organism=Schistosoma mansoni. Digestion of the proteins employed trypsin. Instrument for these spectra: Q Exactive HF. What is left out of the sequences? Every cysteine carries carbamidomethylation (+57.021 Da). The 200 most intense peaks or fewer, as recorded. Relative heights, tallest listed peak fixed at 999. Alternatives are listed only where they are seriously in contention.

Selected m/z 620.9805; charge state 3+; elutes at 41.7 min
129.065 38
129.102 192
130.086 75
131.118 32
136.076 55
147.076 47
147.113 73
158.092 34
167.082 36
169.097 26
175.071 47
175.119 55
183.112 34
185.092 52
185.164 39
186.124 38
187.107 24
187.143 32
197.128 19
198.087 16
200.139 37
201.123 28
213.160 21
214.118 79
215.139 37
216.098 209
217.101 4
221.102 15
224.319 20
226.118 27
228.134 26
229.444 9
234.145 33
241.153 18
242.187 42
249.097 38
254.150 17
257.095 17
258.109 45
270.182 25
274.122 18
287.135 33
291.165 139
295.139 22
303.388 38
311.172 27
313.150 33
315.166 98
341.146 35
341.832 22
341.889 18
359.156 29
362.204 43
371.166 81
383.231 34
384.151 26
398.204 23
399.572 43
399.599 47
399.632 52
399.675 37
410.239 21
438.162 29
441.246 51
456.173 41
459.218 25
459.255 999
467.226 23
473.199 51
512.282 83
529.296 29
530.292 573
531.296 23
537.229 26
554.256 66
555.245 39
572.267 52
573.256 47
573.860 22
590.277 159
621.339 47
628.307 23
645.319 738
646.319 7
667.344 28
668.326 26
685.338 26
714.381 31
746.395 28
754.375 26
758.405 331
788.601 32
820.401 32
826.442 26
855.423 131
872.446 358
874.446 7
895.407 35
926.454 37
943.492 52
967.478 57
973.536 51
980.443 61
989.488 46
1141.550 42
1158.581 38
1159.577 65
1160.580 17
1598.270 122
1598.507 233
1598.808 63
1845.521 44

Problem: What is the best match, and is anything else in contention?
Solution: SSTTNVITNANLDAPAGSK
Assignment confidence: 99%

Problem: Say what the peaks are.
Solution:
mz,ion
129.065,internal AG
129.102,y_1-H2O
130.086,y_1-NH3
147.076,a_2
147.113,y_1
169.097,internal AP
175.071,b_2
185.164,internal VI-CO
186.124,internal NV-CO
187.143,internal IT-CO
197.128,internal IT-H2O
198.087,internal TN-H2O
200.139,internal NL-CO
213.160,internal VI
214.118,internal NV
215.139,internal IT
216.098,internal TN
217.101,internal TN iso1
226.118,internal PAG
228.134,internal NL
234.145,y_2
258.109,b_3-H2O
287.135,internal TNA
291.165,y_3
313.150,internal PAGS
315.166,internal TNV
359.156,b_4-H2O
362.204,y_4
441.246,y_5-H2O
459.255,y_5
473.199,b_5-H2O
512.282,y_6-H2O
530.292,y_6
531.296,y_6 iso1
572.267,b_6-H2O
573.256,b_6-NH3
590.277,b_6
645.319,y_7
646.319,y_7 iso1
758.405,y_8
855.423,y_9-NH3
872.446,y_9
926.454,y_10-NH3
943.492,y_10
989.488,b_10
1141.550,y_12-NH3
1158.581,y_12

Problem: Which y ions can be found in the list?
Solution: y1, y2, y3, y4, y5, y6, y7, y8, y9, y10 and y12.

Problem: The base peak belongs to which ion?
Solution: The ion y_5 accounts for m/z 459.255: the last 5 residues (PAGSK), charge 1+.

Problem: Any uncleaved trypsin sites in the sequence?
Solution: None were missed.